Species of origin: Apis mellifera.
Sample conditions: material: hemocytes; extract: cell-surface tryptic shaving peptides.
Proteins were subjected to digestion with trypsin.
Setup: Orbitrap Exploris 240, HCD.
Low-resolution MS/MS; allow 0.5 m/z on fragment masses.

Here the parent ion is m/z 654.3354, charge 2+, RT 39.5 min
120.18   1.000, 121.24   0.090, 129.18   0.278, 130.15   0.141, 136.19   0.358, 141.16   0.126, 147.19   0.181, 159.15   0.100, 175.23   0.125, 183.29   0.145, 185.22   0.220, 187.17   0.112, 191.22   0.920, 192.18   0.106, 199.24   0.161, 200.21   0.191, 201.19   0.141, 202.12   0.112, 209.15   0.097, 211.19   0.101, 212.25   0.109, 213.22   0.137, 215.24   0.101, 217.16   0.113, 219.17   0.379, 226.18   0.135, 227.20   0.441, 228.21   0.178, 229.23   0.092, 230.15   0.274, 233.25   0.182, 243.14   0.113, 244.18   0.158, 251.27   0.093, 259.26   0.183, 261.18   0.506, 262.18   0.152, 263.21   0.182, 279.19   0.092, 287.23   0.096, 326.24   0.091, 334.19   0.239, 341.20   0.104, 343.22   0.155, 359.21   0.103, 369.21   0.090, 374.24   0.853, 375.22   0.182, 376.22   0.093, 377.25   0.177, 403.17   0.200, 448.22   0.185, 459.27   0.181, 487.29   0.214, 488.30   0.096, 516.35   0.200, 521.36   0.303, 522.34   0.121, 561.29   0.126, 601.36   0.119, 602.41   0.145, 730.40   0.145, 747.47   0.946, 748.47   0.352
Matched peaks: Imm-F (120.18) | y1-H2O (129.18) | y1 (147.19) | a2 (191.22) | b2 (219.17) | y2-NH3 (244.18) | y2 (261.18) | b3 (334.19) | y3 (374.24) | y3 iso1 (375.22) | b4 (448.22) | y4 (521.36) | y4 iso1 (522.34) | b5 (561.29) | y6-NH3 (730.40) | y6 (747.47) | y6 iso1 (748.47)
Proposed sequence: AFDNIPEFLNK
P(correct): 99%
Also possible: none close
Modifications: none
Cleavages seen: 8 of 10
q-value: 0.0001
Protein's organism: Apis mellifera